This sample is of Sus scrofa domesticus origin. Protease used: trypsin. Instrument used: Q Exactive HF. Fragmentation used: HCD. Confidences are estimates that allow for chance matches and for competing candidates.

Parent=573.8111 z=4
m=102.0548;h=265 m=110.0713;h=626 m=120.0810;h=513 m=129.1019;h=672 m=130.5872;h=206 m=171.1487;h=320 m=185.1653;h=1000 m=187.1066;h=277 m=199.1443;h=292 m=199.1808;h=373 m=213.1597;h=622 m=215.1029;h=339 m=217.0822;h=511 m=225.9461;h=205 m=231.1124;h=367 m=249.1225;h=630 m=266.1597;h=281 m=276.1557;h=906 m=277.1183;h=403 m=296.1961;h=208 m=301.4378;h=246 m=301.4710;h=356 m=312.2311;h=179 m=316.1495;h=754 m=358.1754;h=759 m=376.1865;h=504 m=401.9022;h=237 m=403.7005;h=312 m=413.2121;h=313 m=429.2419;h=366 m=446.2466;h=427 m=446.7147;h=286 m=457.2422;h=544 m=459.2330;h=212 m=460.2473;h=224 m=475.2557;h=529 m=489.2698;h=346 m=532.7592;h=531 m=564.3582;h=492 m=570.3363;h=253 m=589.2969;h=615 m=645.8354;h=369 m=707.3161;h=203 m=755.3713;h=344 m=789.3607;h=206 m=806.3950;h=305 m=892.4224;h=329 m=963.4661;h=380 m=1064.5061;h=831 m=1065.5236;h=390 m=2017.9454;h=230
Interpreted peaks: y2 = 276.1557, y3 = 413.2121, y6 = 755.3713, y7 = 892.4224, y7 2+ = 446.7147, y8 = 963.4661, y9 = 1064.5061, y9 2+ = 532.7592, y10 2+ = 589.2969, y11 2+ = 645.8354, b2 = 277.1183, b3 = 376.1865, b4 = 475.2557, b3-H2O = 358.1754, b4-H2O = 457.2422, b5-H2O = 570.3363, a1 = 102.0548, a2 = 249.1225, int VV-CO = 171.1487, int VL-CO = 185.1653, int DV-CO = 187.1066, int VV = 199.1443, int VL = 213.1597, int DV = 215.1029, int TD = 217.0822, int HK = 266.1597, int VTD = 316.1495, imm H = 110.0713, imm F = 120.0810
Sequence: EFVVLVTDVLITAHDNIHKE
How sure: 0.99
Could also be: none
Mods: none | Molecular formula: C104H166N26O32 | Mass error: -0.4 ppm | Backbone bonds with an ion: 11 of 19 | Protein's organism: Sus scrofa | Order not fixed by the main ion series: E1-F2, L5-V9, D15-I17, K19-E20